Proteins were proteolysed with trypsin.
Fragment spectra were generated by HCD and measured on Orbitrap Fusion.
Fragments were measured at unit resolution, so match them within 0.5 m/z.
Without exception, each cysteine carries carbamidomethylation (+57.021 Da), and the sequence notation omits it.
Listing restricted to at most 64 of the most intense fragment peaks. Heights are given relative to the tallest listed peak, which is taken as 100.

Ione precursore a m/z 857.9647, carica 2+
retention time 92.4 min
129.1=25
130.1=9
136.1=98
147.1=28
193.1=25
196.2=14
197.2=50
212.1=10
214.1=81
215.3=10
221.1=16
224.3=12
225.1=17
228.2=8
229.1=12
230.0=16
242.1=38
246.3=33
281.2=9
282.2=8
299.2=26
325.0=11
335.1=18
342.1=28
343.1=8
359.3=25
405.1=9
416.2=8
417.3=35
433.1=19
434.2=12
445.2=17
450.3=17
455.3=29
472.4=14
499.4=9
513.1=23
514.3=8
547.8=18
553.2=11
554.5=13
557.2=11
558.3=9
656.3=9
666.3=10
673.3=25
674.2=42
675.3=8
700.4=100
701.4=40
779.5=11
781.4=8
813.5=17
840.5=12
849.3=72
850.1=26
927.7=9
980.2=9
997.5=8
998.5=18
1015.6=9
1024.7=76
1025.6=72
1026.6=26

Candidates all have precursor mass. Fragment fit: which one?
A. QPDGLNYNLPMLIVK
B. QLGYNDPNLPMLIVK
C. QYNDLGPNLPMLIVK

Choice B (QLGYNDPNLPMLIVK). b and y ions matched to peaks: 8 for A, 12 for B and 10 for C.

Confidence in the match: 99%
Peak labels:
129.1,y1-H2O+
136.1,imm(Y)
147.1,y1+
214.1,a2+
225.1,b2-NH3+
228.2,y2-H2O+
242.1,b2+
246.3,y2+
281.2,b3-H2O+
299.2,b3+
359.3,y3+
445.2,b4-NH3+
455.3,y4-NH3+
472.4,y4+
673.3,b6-H2O+
674.2,b6-NH3+
675.3,b6-NH3+ 13C
700.4,y6+
701.4,y6+ 13C
813.5,y7+
849.3,p-H2O++
927.7,y8+
997.5,b9-H2O+
998.5,b9-NH3+
1015.6,b9+
1024.7,y9+